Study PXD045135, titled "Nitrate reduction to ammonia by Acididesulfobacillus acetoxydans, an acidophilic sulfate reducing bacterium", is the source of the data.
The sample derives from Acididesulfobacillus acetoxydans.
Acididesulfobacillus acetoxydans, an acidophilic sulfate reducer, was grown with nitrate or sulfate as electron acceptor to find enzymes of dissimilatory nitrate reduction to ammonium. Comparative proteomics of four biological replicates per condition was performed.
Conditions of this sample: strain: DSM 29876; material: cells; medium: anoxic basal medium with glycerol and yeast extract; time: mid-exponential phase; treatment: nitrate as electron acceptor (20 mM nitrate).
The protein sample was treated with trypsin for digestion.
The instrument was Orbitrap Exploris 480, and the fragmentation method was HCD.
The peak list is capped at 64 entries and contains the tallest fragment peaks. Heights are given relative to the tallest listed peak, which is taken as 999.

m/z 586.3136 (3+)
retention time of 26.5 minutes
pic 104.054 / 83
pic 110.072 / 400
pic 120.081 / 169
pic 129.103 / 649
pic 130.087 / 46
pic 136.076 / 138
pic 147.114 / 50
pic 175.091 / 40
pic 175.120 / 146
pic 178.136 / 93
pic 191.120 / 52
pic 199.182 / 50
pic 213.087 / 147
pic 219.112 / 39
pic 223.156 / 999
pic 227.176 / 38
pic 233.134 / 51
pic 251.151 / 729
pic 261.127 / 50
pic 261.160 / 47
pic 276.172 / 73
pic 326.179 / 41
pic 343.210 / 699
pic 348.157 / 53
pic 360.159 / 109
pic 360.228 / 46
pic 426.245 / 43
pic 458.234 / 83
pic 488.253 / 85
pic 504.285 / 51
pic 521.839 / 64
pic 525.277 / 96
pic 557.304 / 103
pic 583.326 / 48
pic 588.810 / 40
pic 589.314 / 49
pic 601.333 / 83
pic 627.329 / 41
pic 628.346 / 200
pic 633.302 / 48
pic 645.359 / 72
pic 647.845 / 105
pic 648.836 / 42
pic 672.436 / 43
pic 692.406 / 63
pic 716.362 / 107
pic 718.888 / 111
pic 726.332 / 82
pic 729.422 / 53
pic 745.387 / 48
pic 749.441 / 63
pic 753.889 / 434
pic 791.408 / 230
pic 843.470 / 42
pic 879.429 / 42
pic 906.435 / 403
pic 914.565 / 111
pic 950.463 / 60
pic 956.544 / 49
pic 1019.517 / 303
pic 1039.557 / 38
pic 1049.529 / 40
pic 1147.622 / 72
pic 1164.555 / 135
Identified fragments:
  223.156 a2
  251.151 b2
  343.210 y3
  753.889 y13^2
  906.435 y8
  110.072 imm(H)
  1019.517 y9
  791.408 y7
  628.346 y6
  120.081 imm(F)
  213.087 int. PD
  175.120 y1
  136.076 imm(Y)
  360.159 int. PDF
  716.362 int. PDFKLD
  647.845 y11^2
  557.304 y5
  488.253 int. PDFK
  601.333 int. PDFKL
  458.234 y4
  276.172 int. FK
  1147.622 y10
  504.285 int. DFKL
  426.245 b7^2
  326.179 y3-NH3
Peptide call: HIPDFKLDYAVDPAR, probability 0.90
Mods: none | Precursor mass error: +14.0 ppm | Matched intensity: 67% | Bonds covered: 11 of 14 | Source protein: L-threonine 3-dehydrogenase, mitochondrial (DEACI_1360, A0A8S0XVZ4) | Protein positions: 258-272 | Species: Acididesulfobacillus acetoxydans | Neutral mass: 1755.919 Da